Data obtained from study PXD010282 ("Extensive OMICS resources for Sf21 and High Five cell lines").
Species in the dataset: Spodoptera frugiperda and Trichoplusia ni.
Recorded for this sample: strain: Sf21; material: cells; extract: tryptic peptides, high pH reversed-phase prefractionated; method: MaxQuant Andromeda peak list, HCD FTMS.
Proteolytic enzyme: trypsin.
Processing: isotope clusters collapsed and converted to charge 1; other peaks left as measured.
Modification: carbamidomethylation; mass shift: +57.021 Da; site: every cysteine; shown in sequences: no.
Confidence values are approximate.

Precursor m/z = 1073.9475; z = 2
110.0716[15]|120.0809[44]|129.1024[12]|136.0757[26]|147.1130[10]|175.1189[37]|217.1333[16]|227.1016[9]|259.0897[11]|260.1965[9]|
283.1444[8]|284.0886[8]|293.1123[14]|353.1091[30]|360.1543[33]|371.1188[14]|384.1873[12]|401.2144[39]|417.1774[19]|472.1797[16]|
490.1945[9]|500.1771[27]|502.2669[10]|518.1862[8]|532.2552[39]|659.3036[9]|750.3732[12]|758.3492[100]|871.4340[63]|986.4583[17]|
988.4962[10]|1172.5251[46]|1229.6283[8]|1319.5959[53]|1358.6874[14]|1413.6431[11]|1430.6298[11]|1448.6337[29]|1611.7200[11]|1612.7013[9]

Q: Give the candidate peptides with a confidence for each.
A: EDGSFYEFGEDIPEMPER
Probability correct: 99%

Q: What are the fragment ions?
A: 120.0809: imm F, 136.0757: imm Y, 175.1189: y1+, 227.1016: int(PE), 284.0886: b3-H2O+, 293.1123: int(YE), 371.1188: b4-H2O+, 384.1873: y3-NH3+, 401.2144: y3+, 518.1862: b5-H2O+, 532.2552: y4+, 758.3492: y6+, 871.4340: y7+, 986.4583: y8+, 1172.5251: y10+, 1319.5959: y11+, 1430.6298: y12-H2O+, 1448.6337: y12+

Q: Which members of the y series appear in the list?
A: y1, y3, y4, y6, y7, y8, y10, y11 and y12.

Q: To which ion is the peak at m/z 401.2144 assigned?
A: m/z 401.2144 is labelled y3+, which refers to the last 3 residues (PER), charge 1+.

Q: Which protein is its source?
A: Asparagine--tRNA ligase, cytoplasmic (LOC118274672, A0A2H1VNU9, Spodoptera frugiperda), residues 411 to 428.

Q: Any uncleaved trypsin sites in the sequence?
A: Missed cleavages: none.